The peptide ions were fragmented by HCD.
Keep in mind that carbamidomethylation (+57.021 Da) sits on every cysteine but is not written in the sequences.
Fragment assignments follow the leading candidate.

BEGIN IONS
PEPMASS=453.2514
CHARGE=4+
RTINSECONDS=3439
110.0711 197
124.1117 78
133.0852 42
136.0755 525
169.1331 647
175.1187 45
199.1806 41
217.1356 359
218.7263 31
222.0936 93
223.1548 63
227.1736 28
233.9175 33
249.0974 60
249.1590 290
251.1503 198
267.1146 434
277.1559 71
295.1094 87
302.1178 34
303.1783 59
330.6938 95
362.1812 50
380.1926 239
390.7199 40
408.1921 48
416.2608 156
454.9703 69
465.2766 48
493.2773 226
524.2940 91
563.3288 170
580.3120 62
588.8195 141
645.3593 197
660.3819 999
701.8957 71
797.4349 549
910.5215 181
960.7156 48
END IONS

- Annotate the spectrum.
  y1 175.1187
y2 303.1783
y3 416.2608
y4 563.3288
y5 660.3819
y5^2 330.6938
y6 797.4349
y7 910.5215
y8^2 524.2940
y9^2 588.8195
y10^2 645.3593
y11^2 701.8957
b3 408.1921
a2 217.1356
internal LL-CO 199.1806
internal HL-CO 223.1548
internal LL 227.1736
internal YL-CO 249.1590
internal HL 251.1503
internal MY-CO 267.1146
internal YL 277.1559
internal MY 295.1094
internal LEH-H2O 362.1812
internal LEH 380.1926
internal LLEH 493.2773
imm H 110.0711
imm Y 136.0755

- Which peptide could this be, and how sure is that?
  1. LMYLLEHLHPFLQR, probability 0.99

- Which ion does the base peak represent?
  It is y5 at m/z 660.3819: the last 5 residues (PFLQR), charge 1+.

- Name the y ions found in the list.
  y1, y2, y3, y4, y5, y6, y7, y8, y9, y10 and y11.

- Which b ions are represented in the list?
  b3.

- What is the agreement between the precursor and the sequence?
  That is an error of +0.3 ppm, since the calculated m/z is 453.2513.